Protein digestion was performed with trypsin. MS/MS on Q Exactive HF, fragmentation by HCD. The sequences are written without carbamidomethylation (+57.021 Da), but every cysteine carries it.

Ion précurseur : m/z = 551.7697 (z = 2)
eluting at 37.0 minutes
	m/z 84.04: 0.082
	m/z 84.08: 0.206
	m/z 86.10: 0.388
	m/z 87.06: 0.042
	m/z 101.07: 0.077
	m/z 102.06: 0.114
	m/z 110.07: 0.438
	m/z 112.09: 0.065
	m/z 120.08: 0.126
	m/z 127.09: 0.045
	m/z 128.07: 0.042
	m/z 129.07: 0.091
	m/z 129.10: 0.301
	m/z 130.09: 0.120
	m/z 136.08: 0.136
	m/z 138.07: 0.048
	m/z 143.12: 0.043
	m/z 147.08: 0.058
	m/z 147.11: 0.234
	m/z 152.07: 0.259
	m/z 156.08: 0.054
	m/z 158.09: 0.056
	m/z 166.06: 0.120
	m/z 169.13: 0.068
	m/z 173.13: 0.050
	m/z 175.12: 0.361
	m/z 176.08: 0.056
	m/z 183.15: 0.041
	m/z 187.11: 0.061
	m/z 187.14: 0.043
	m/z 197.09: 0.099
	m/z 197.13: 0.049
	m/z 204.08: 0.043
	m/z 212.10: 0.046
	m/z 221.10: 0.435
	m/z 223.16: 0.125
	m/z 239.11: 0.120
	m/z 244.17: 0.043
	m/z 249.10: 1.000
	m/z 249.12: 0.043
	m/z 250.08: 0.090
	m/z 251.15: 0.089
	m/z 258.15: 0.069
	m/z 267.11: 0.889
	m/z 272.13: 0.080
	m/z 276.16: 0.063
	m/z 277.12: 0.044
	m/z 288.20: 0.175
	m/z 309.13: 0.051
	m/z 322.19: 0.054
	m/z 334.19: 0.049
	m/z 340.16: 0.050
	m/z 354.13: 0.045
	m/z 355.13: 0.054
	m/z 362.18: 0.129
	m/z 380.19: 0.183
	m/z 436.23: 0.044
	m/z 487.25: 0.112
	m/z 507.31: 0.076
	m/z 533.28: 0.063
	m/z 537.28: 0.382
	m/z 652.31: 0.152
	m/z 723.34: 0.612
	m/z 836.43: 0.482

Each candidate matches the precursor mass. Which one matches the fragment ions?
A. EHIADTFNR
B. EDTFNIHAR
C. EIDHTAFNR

Answer: A

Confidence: very high
Identified fragments:
imm. E-H2O	84.04
imm. L/I	86.10
imm. N	87.06
a1	102.06
imm. H	110.07
imm. R-NH3	112.09
imm. F	120.08
y1-NH3	158.09
y1	175.12
internal HI-CO	223.16
a2	239.11
b2-H2O	249.10
internal TF	249.12
internal HI	251.15
b2	267.11
y2-NH3	272.13
internal HIA	322.19
b3-H2O	362.18
b3	380.19
y3	436.23
y8++	487.25
y4	537.28
y5	652.31
y6	723.34
y7	836.43